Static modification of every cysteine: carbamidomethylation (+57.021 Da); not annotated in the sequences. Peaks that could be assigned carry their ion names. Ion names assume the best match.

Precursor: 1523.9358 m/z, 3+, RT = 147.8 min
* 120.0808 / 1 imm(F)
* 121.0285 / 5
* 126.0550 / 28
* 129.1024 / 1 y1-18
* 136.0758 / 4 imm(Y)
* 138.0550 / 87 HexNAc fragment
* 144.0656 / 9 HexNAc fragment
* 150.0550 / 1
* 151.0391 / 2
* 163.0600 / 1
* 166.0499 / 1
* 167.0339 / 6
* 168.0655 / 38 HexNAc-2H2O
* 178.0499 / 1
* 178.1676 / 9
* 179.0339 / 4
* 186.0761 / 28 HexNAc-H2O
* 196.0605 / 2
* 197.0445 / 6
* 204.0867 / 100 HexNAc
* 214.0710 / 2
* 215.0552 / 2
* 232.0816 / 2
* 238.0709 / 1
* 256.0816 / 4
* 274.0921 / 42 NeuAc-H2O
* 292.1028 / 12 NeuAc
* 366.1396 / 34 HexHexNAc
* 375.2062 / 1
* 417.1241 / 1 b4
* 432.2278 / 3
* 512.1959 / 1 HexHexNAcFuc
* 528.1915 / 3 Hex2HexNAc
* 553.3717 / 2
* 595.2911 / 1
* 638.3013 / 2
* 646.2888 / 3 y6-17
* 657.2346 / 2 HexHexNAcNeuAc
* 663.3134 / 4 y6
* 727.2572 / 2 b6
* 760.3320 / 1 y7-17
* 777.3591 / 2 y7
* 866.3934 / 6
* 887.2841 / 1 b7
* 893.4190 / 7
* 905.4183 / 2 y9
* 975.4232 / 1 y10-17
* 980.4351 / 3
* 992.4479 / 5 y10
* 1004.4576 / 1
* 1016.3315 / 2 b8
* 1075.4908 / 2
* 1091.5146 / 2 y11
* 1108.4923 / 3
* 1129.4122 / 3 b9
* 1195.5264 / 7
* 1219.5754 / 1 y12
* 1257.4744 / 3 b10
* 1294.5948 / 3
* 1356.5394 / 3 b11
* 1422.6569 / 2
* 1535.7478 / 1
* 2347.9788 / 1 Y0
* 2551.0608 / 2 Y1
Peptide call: DEGDYFCELQVSGANPMSSN[Glycan:HexNAc4Hex6Fuc1NeuAc1]K
Assignment confidence: highly likely, 90%
Modifications: an N-glycan of composition HexNAc4Hex6Fuc1NeuAc1 on N20; Elemental formula: C182H285N31O100S2; Mass error: +5.4 ppm; Share of listed intensity explained: 77%; Source protein: Thy-1 membrane glycoprotein (Thy1, P01831); Protein positions: 99-119; Observed mass: 4568.786 Da; Stretches of unproven order: D1-D4, Y5-F6, G13-A14, P16-K21

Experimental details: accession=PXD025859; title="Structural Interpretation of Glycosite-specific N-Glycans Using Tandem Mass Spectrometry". Experimental condition: organism: Mus musculus; material: brain; treatment: untreated; extract: C18 desalting, MAX then HILIC glycopeptide enrichment. For digestion, trypsin was used. Instrument: Orbitrap Fusion Lumos, HCD.